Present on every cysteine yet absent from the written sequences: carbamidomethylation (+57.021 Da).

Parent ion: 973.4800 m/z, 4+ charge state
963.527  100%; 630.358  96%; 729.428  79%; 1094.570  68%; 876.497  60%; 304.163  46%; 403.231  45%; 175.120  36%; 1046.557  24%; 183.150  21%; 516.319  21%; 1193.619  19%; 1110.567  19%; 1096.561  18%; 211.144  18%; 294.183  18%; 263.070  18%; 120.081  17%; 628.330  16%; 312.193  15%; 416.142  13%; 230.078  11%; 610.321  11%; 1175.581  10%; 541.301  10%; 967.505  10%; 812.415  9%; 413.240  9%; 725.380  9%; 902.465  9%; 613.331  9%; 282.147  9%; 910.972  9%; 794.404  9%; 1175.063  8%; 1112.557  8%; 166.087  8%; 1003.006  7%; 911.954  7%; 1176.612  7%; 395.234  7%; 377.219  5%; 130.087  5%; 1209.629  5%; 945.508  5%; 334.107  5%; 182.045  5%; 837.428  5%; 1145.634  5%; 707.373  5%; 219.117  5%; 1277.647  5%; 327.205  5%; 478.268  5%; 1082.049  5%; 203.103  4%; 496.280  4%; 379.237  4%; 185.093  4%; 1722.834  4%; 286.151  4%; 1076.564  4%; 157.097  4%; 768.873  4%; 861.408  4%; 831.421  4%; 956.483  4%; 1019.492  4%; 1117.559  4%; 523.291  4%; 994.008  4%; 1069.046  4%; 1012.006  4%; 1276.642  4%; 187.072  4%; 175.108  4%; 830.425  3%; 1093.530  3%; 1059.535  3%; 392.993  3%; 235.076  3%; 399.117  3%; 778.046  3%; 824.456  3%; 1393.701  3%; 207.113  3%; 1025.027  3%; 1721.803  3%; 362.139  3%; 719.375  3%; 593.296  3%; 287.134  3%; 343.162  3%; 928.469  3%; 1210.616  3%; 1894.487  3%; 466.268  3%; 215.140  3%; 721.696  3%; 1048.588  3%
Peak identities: 175.120 is y1 +R, 304.163 is y2 +E, 403.231 is y3 +V, 516.319 is y4 +L, 630.358 is y5 +N, 729.428 is y6 +V, 876.497 is y7 +F, 963.527 is y8 +S, 1094.570 is y9 +M, 203.103 is b2 +TT, 413.240 is b4 +PL, 830.425 is b8, 1012.006 is b19 2+, 286.151 is y2-H2O, 287.134 is y2-NH3, 613.331 is y5-NH3, 1076.564 is y9-H2O, 1176.612 is y10-NH3, 185.093 is b2-H2O, 282.147 is b3-H2O, 395.234 is b4-H2O, 496.280 is b5-H2O, 725.380 is b7-H2O, 812.415 is b8-H2O, 1003.006 is b19-H2O 2+, 175.108 is a2, 183.150 is int(PL-CO), 187.072 is int(DA), 211.144 is int(PL), 215.140 is int(LT), 230.078 is int(ND), 235.076 is int(DM(ox)-CO), 263.070 is int(DM(ox)), 294.183 is int(TPL-H2O), 312.193 is int(TPL), 327.205 is int(VNL), 334.107 is int(ADM(ox)), 343.162 is int(LND), 362.139 is int(DM(ox)V), 379.237 is int(PPLA), 416.142 is int(NDAD), 466.268 is int(PPLAS), 541.301 is int(PLTTQ), 628.330 is int(PLTTQS), 120.081 is immonium F
Peptide: TTPLTTQSPPLASLHDTNFLNDADM(ox)VMSFVNLVER
Match probability: 85%
Molecular formula: C169H268N44O57S2 | Monoisotopic mass: 3889.8866 Da | Precursor error: +1.1 ppm | Matched intensity: 72% | Backbone bonds with an ion: 13 of 34 | From protein: Bone morphogenetic protein 5 (BMP5, P22003) | Residues: 132-166

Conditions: Biological source: Homo sapiens. Protease for the digest: trypsin. Frag. method: HCD.